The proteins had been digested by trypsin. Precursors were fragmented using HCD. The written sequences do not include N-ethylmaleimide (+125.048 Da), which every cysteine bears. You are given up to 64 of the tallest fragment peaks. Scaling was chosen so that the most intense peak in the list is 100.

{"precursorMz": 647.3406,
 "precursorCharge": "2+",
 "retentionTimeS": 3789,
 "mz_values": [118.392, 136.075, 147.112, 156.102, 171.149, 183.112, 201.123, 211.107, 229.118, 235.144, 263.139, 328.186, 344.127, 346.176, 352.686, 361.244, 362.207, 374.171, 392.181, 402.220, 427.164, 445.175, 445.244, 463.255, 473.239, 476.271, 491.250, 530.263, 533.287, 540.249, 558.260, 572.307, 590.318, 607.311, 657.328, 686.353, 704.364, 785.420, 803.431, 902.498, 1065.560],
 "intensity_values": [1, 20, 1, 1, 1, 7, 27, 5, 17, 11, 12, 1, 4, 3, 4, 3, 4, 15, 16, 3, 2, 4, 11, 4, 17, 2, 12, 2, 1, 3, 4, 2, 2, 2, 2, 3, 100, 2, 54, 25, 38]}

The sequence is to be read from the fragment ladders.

A neutral mass of 1292.667 Da follows from the precursor at m/z 647.3406 with charge 2+.

y series, reading in from the C-terminus, initial value water plus a proton (19.018):
y1 147.112: +128.094 = K
y3 361.244: +214.132 = a gap, perhaps L/I + T
y4 476.271: +115.027 = D
y5 607.311: +131.040 = M
y6 704.364: +97.053 = P
y7 803.431: +99.067 = V
y8 902.498: +99.067 = V
y9 1065.560: +163.062 = Y
Mass difference, last y ion to MH+: 228.11 = a gap, perhaps D + L/I, or E + V

b series, N-terminal residue first, counted from a proton (1.007):
b2 229.118: +228.111 = a gap, perhaps D + L/I, or E + V, or M + P
b3 392.181: +163.063 = Y
b4 491.250: +99.069 = V
b5 590.318: +99.068 = V

Partial sequence: <gap 228.111>YVVPMD<gap 214.132>K.

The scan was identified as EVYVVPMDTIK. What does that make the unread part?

228.111 = EV (calculated 228.111)
214.132 = TI (calculated 214.132)
Peptide mass: 1292.669 Da (calculated).

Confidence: 0.99
Ions assigned: [(704.364, "y(6)"), (803.431, "y(7)"), (1065.560, "y(9)"), (201.123, "a(2)"), (902.498, "y(8)"), (136.075, "Imm-Y"), (229.118, "b(2)"), (473.239, "b(4)-H2O"), (392.181, "b(3)"), (374.171, "b(3)-H2O"), (491.250, "b(4)"), (263.139, "internal VY"), (235.144, "internal VY-CO"), (211.107, "b(2)-H2O"), (445.175, "internal PMDT"), (352.686, "y(6)²⁺"), (362.207, "internal VYV"), (463.255, "a(4)"), (558.260, "internal PMDTI"), (344.127, "internal PMD"), (402.220, "y(7)²⁺"), (361.244, "y(3)"), (686.353, "y(6)-H2O"), (476.271, "y(4)"), (590.318, "b(5)"), (607.311, "y(5)"), (785.420, "y(7)-H2O"), (572.307, "b(5)-H2O"), (147.112, "y(1)"), (533.287, "y(9)²⁺")]